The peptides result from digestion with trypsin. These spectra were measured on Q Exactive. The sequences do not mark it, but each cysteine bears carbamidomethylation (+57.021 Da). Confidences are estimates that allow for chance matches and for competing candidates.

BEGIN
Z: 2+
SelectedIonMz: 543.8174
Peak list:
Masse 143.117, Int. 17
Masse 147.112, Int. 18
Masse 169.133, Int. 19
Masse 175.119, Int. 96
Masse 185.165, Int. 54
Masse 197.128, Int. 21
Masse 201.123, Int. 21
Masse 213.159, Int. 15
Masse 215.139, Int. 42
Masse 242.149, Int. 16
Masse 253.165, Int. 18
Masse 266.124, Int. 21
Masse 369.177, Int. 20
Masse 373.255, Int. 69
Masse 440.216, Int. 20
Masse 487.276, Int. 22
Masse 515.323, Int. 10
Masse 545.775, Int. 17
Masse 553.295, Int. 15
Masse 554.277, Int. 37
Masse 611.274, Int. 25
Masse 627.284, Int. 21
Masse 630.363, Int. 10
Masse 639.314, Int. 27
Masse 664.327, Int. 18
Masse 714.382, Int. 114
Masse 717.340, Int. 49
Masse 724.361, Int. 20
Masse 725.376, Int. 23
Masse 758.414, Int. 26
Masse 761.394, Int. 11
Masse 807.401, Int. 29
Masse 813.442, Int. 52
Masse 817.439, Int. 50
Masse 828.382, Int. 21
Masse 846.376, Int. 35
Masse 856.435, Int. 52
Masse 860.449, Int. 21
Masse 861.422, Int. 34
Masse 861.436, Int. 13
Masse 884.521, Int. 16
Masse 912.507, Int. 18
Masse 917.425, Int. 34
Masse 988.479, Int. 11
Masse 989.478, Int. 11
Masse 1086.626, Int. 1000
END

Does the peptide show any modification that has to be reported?
No, none.

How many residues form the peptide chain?
9 residues long.

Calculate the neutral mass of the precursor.
Result 1085.620 Da; calc: (m/z − 1.00728) × 2.

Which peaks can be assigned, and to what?
175.119 y1 | 253.165 b2-NH3 | 373.255 y3 | 487.276 y8(2+) | 714.382 b6 | 813.442 b7 | 817.439 y7 | 884.521 a8 | 912.507 b8 | 1086.626 precursor

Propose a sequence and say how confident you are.
1. LRSELDVVR - 99%

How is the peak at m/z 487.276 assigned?
m/z: 487.276 | Ion: y8(2+) | Description: the last 8 residues (RSELDVVR), charge 2+

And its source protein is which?
TOM1-like protein 2 (TOM1L2, Q6ZVM7), residues 224 to 232.

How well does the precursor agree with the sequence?
Theoretical m/z = 543.8169, thus error = +0.9 ppm.

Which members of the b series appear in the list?
b6, b7 and b8.